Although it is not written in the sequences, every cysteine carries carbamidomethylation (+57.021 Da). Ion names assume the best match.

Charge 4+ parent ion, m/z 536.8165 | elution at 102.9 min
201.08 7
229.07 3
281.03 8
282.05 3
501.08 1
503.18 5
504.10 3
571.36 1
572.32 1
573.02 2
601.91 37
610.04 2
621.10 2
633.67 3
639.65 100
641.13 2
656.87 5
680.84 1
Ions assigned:
mz,ion
656.87,y13^2+
573.02,y16^3+ +LYK
601.91,y17^3+ +S
639.65,y18^3+ +L
229.07,b2 +DL
201.08,a2
Proposed peptides:
* DLLSLYKAVDKIGVNRVGIA, high
Precursor error: +0.2 ppm
Explained intensity: 83%
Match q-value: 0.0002
Protein: Homocitrate synthase, mitochondrial (lys4, Q9Y823)
Organism: Schizosaccharomyces pombe
Neutral mass: 2143.237 Da
Residues the ladder does not order: D1-L2, L5-K7, A8-A20

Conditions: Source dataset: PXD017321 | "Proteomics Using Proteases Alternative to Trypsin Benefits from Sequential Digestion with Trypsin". Sample source (organism): Schizosaccharomyces pombe OY26. Experimental condition: strain: oy26; material: whole cell lysate; extract: in-gel digest with AspN. Digestion was done with Asp-N. Instrument: LTQ Orbitrap Elite (fragmentation by CID). Fragment masses are of low resolution, good to about 0.5 m/z.